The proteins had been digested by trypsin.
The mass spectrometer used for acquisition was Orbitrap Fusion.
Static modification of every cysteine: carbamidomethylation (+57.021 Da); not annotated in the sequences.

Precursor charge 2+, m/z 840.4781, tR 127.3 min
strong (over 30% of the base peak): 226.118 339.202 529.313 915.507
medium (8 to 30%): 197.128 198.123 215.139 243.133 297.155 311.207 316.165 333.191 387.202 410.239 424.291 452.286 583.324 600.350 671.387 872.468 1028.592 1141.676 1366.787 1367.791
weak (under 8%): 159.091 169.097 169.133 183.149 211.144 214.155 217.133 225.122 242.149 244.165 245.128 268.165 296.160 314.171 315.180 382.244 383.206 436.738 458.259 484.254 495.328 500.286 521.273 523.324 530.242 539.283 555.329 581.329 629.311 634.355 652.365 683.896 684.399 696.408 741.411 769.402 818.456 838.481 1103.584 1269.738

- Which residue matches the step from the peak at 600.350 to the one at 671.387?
  With a residue mass of 71.037, alanine (A) matches the gap of 71.037.

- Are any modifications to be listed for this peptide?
  No, nothing to report.

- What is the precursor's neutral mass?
  1678.942 Da, the result of (m/z minus 1.00728) times 2.

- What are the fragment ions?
  imm W (159.091); int. AP (169.097); int. PV-CO (169.133); int. LP-CO (183.149); int. PV (197.128); int. PQ-CO (198.123); int. LP (211.144); int. QI-CO (214.155); a2 (215.139); int. PF-CO (217.133); b2-H2O (225.122); int. PQ (226.118); int. QI (242.149); b2 (243.133); int. PF (245.128); int. APV (268.165); b3-H2O (296.160); int. APQ (297.155); b3 (314.171); y2-H2O (315.180); y2-NH3 (316.165); y2 (333.191); int. PQI (339.202); int. PVW (383.206); int. PFAA (387.202); int. IAPQ (410.239); int. PQIL (452.286); y8++ (458.259); int. PFAAP (484.254); b5-H2O (521.273); y4 (529.313); b5 (539.283); y5-NH3 (583.324); y5 (600.350); b6-H2O (634.355); b6 (652.365); y6 (671.387); y12++ (683.896); y12++ M+1 (684.399); int. PQILPF (696.408); y7 (818.456); y8 (915.507); y9 (1028.592); y10 (1141.676); y11 (1269.738); y12 (1366.787); y12 M+1 (1367.791)

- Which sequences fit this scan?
  EIAPQILPFAAPVWK, probability 99%

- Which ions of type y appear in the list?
  y2, y4, y5, y6, y7, y8, y9, y10, y11 and y12.

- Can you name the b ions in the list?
  b2, b3, b5 and b6.

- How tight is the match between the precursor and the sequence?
  -1.8 ppm, based on a calculated m/z of 840.4796.

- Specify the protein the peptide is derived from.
  Adenylosuccinate synthetase (purA, Q5LTU4, Ruegeria pomeroyi), residues 192 to 206.